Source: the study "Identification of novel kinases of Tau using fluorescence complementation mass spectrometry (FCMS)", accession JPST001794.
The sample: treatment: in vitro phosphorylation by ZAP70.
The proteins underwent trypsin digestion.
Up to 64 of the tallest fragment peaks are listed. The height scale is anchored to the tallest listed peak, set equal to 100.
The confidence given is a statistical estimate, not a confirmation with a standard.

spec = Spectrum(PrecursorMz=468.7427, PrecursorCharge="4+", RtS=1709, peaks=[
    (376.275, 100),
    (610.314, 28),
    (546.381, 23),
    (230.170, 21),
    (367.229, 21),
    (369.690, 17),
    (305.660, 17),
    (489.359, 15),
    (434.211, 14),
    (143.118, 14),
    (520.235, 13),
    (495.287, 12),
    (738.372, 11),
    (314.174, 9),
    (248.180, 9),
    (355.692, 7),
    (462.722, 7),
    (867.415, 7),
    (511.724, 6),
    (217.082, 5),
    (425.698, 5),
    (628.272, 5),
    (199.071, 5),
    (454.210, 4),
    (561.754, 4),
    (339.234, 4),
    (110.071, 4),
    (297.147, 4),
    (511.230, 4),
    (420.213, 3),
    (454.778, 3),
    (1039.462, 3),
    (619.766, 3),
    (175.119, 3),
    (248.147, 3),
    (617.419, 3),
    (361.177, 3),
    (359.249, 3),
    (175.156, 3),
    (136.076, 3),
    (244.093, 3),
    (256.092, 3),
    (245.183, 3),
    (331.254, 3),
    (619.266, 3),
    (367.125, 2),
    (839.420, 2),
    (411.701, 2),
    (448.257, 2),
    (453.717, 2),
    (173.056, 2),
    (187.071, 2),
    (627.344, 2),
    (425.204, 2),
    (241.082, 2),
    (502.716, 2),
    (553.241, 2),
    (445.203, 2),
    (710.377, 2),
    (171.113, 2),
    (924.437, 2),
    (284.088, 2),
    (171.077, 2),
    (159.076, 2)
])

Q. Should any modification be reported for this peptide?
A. Yes, the peptide is modified: a TMT 6/10/11-plex tag on the N-terminus and a TMT 6/10/11-plex tag on K13.

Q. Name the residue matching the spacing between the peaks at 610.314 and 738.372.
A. That is a gap of 128.058, so it matches glutamine (Q) (residue mass 128.059).

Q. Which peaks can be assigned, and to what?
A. Imm-H (110.071), int GL-CO (143.118), int EG-CO (159.076), int GL (171.113), int GD (173.056), int EG (187.071), int DT-H2O (199.071), int DT (217.082), cleaved tag (230.170), int QD (244.093), y2++ (245.183), b2++ (248.147), b3-NH3++ (297.147), b3++ (305.660), a1+ (339.234), y1-NH3+ (359.249), b4-NH3++ (361.177), b1+ (367.229), b4++ (369.690), y1+ (376.275), b5-H2O++ (425.204), b5-NH3++ (425.698), b5++ (434.211), b6-H2O++ (453.717), b6-NH3++ (454.210), b6++ (462.722), y2+ (489.359), b2+ (495.287), b7-H2O++ (511.230), b7-NH3++ (511.724), b7++ (520.235), y3+ (546.381), b8-H2O++ (561.754), b3+ (610.314), y4+ (617.419), b9-H2O++ (619.266), b9-H2O++ 13C (619.766), b9++ (628.272), a4+ (710.377), b4+ (738.372), a5+ (839.420), b5+ (867.415), b6+ (924.437), b7+ (1039.462)

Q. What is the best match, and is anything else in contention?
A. (tmt)-HQDQEGDTDAGLK(tmt) (prob. 0.99)

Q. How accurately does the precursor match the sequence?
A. Taking 468.7429 as the calculated m/z, the error equals -0.5 ppm.